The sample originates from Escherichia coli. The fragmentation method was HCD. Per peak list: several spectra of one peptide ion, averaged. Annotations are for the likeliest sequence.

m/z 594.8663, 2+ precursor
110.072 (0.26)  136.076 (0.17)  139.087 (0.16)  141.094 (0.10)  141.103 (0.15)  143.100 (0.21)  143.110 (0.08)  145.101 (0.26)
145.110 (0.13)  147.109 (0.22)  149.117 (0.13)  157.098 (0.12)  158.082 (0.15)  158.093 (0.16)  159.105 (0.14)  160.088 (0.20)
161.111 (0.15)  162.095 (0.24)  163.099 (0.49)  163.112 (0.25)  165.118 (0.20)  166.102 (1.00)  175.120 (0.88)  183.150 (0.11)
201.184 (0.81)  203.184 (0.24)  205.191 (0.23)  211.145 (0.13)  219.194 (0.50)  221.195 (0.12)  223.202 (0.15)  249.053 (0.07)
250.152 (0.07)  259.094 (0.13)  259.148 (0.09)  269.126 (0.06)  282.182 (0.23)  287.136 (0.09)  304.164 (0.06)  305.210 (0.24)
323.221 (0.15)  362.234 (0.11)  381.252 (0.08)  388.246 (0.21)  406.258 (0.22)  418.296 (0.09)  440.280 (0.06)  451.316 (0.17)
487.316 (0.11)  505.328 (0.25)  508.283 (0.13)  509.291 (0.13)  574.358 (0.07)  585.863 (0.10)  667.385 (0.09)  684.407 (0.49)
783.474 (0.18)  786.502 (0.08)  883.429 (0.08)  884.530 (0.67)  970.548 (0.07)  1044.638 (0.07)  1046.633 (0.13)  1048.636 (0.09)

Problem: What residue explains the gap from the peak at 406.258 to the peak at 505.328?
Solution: With a residue mass of 99.068, valine (V) matches the gap of 99.070.

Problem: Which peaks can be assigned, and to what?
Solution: 175.12 y1 +R, 304.16 y2 +E, 684.41 y6, 783.47 y7 +V, 406.26 b1 +(itraq8)-T, 505.33 b2 +V, 786.50 b5 +PLA, 158.09 y1-NH3, 287.14 y2-NH3, 667.39 y6-NH3, 487.32 b2-H2O, 585.86 prec-H2O^2, 282.18 int. PLA, 381.25 int. VPLA, 305.21 whole tag

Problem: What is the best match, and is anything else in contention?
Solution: (itraq8)-TVPLAVER
Estimated probability: 99%